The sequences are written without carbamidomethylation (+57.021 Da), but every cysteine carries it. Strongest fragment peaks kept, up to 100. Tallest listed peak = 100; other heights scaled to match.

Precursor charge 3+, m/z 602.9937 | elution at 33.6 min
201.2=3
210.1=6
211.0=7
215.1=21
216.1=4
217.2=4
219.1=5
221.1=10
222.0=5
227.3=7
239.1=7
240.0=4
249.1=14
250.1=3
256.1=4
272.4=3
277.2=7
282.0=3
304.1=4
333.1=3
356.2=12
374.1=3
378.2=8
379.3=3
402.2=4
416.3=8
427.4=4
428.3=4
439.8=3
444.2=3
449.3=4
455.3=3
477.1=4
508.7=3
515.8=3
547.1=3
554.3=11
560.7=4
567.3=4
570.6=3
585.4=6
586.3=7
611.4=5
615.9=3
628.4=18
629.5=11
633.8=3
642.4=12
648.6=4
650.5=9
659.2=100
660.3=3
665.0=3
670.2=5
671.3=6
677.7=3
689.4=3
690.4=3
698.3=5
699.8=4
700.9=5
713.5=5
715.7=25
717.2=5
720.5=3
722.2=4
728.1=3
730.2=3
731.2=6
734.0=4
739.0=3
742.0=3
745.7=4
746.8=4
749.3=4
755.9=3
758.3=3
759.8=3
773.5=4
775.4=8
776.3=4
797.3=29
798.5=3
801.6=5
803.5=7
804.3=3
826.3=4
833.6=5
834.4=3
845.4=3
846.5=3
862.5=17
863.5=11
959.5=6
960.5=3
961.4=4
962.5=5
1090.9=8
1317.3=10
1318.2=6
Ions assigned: 659.2: y11++; 797.3: y13++; 715.7: y12++; 215.1: b2; 628.4: y5; 862.5: y7; 863.5: y7 M+1; 775.4: y6; 378.2: b3; 416.3: y3; 611.4: y5-NH3; 776.3: y6 M+1
Putative peptide: TLYLPEEVSFPDRLK
Confidence: almost certain
Elemental formula: C84H131N19O25 | Theoretical neutral mass: 1805.9564 Da | Explained intensity: 37% | Cleavages seen: 7 of 14 | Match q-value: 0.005 | From protein: Mitochondrial proton/calcium exchanger protein (letm-1, Q9XVM0) | Residues: 361-375 | Species: Caenorhabditis elegans | Neutral mass: 1805.959 Da | Order not fixed by the main ion series: T1-L2, P5-V8, P11-D12, R13-K15

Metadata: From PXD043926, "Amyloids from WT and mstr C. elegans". Derived from Caenorhabditis elegans. Experimental condition: strain: N2; genotype: wild type; material: whole worms; time: young adult; extract: amyloid enrichment (water-recovered, NaCl-precipitated insoluble fraction). Protein cleavage by trypsin. How were the spectra acquired? On Orbitrap Fusion Lumos, using HCD. Fragment tolerance: 0.5 m/z.